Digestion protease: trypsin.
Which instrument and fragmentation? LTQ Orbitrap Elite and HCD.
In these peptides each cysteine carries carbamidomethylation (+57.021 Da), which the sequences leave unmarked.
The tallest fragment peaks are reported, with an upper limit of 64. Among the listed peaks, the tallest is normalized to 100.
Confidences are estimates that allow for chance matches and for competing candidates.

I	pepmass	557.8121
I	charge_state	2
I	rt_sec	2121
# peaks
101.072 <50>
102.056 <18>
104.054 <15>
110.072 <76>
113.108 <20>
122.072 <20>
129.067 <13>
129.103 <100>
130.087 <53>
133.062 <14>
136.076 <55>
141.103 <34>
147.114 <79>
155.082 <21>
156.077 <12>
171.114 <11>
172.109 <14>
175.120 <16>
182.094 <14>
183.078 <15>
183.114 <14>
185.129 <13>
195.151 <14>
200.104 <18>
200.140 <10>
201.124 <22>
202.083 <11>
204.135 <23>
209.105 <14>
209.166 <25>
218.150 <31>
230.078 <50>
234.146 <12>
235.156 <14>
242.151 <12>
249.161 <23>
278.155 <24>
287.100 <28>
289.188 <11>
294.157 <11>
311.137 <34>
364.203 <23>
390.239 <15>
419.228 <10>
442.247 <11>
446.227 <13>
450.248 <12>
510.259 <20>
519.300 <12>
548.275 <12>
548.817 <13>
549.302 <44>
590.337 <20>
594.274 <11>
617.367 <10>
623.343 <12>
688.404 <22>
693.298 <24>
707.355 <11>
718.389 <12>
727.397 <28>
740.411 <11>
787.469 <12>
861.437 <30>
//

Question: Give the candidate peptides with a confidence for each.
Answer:
1. QAQVANITAAK, probability 90%

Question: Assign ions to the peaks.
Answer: 129.10 -> y1-H2O, 147.11 -> y1, 130.09 -> y1-NH3, 101.07 -> a1, 549.30 -> parent-NH3²⁺, 311.14 -> b3-NH3, 218.15 -> y2, 201.12 -> y2-NH3, 688.40 -> y7, 200.10 -> b2, 183.08 -> b2-NH3, 390.24 -> y4, 172.11 -> a2, 182.09 -> b2-H2O, 548.82 -> parent-H2O²⁺, 787.47 -> y8, 289.19 -> y3, 617.37 -> y6, 200.14 -> y2-H2O

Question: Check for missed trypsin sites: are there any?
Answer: Zero missed sites.

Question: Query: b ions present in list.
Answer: b2.

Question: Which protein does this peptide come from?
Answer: T-complex protein 1 subunit gamma (CCT3, Q5AK16), residues 21 to 31.

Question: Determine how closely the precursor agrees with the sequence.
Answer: The expected m/z is 557.8144, making the error -4.1 ppm.